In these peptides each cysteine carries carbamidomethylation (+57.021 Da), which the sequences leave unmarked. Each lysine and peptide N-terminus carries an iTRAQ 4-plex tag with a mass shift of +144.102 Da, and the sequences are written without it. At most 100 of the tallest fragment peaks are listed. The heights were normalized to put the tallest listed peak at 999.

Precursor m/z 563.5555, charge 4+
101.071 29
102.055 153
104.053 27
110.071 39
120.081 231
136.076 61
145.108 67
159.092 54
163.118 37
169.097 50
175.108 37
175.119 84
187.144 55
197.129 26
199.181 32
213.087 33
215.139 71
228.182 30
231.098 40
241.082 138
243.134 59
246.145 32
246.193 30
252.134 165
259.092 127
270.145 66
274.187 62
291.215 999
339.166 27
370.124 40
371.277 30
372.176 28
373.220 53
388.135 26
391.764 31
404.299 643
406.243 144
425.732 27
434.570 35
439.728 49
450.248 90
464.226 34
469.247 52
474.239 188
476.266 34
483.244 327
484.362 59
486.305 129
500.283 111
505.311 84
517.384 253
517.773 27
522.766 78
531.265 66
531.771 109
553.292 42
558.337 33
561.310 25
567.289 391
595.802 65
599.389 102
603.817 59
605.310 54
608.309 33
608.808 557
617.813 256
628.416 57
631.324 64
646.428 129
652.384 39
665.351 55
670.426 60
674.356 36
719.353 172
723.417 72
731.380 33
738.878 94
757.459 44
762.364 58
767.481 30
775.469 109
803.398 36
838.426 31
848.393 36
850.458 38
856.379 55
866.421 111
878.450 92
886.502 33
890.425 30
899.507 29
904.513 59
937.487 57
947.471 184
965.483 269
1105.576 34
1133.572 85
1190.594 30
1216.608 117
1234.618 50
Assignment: DRDVTFSPATIEEELIK
Confidence: 99%
Modifications: only the fixed ones; Monoisotopic mass: 2250.1987 Da; Mass error: -2.6 ppm; Backbone bonds with an ion: 13 of 16; Protein: Mesencephalic astrocyte-derived neurotrophic factor (Manf, Q9CXI5); Precursor neutral mass: 2250.193 Da; Residues the ladder does not order: D1-D3, V4-T5
Annotated peaks: 102.055 immonium E, 120.081 immonium F, 145.108 cleaved tag, 169.097 internal PA, 187.144 internal TI-28, 197.129 internal TI-18, 215.139 internal TI, 231.098 internal EE-28, 241.082 internal EE-18, 243.134 internal IE, 252.134 internal PAT-18, 259.092 internal EE, 270.145 internal PAT, 274.187 y1-17, 291.215 y1, 370.124 internal EEE-18, 372.176 internal IEE, 388.135 internal EEE, 404.299 y2, 439.728 b6^2, 474.239 b7-18^2, 483.244 b7^2, 517.384 y3, 522.766 b8-18^2, 531.265 b3, 531.771 b8^2, 567.289 b9^2, 608.808 b10-18^2, 617.813 b10^2, 628.416 y4-18, 646.428 y4, 665.351 b11-18^2, 674.356 b11^2, 731.380 b5, 738.878 b12^2, 757.459 y5-18, 775.469 y5, 803.398 b13^2, 850.458 a6, 878.450 b6, 886.502 y6-18, 904.513 y6, 937.487 a7, 947.471 b7-18, 965.483 b7, 1105.576 a9, 1133.572 b9, 1216.608 b10-18, 1234.618 b10

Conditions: Derived from Mus musculus. Experimental condition: material: sperm; itraq mix: Cmtm4 knockout and wild type. The digesting enzyme was trypsin. Instrument | Q Exactive.